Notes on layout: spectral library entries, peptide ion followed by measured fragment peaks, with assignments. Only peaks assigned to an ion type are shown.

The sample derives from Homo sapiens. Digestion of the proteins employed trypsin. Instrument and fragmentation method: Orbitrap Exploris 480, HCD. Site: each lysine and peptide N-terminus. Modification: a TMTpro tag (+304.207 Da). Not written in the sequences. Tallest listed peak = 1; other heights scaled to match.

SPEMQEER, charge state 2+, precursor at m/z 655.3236
112.087 <0.21> [immonium R-NH3],
158.093 <0.32> [y1-NH3],
175.119 <1.00> [y1],
287.135 <0.11> [y2-NH3],
304.162 <0.50> [y2],
305.215 <0.14> [whole tag],
358.144 <0.15> [internal PEM],
364.251 <0.11> [a1],
392.247 <0.25> [b1],
618.341 <0.55> [b3],
692.301 <0.31> [y5],
901.372 <0.10> [y7-NH3],
918.399 <0.22> [y7]
Posterior probability: 98%

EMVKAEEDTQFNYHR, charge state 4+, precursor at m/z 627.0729
110.071 <0.65> [immonium H],
120.081 <0.53> [immonium F],
136.076 <0.21> [immonium Y],
158.093 <0.09> [y1-NH3],
173.092 <0.11> [internal AE-CO],
175.119 <0.64> [y1],
201.087 <0.15> [internal AE],
295.152 <0.16> [y2-NH3],
305.215 <0.38> [whole tag],
312.178 <0.27> [y2],
434.257 <0.50> [b1],
475.241 <0.25> [y3],
548.838 <1.00> [b4++],
565.297 <0.75> [b2],
572.257 <0.11> [y4-NH3],
584.356 <0.40> [b5++],
589.284 <0.45> [y4],
648.878 <0.30> [b6++],
664.367 <0.20> [b3],
713.399 <0.10> [b7++],
719.325 <0.08> [y5-NH3],
736.353 <0.66> [y5],
770.913 <0.23> [b8++],
847.384 <0.20> [y6-NH3],
864.411 <0.21> [y6],
965.458 <0.16> [y7],
1080.484 <0.08> [y8]
Posterior probability: 99%

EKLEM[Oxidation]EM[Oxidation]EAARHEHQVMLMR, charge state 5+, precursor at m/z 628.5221
110.071 <1.00> [immonium H],
175.119 <0.79> [y1],
289.133 <0.15> [y2-NH3],
305.215 <0.64> [whole tag],
306.160 <0.13> [y2],
419.243 <0.19> [y3],
433.783 <0.39> [b2++],
434.258 <0.27> [b1],
490.325 <0.29> [b3++],
550.284 <0.61> [y4],
554.846 <0.47> [b4++],
649.352 <0.60> [y5],
704.359 <0.13> [y11++],
739.877 <0.19> [y12++],
777.411 <0.31> [y6],
804.398 <0.23> [y13++],
914.471 <0.13> [y7]
Posterior probability: 99%

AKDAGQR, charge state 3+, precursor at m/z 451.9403
112.087 <0.12> [immonium R-NH3],
158.093 <0.15> [y1-NH3],
175.119 <0.56> [y1],
286.151 <0.05> [y2-NH3],
305.215 <0.12> [whole tag],
376.251 <0.06> [b1],
414.210 <0.06> [y4-NH3],
431.236 <1.00> [y4],
462.294 <0.15> [b3++],
546.262 <0.06> [y5]
Posterior probability: 99%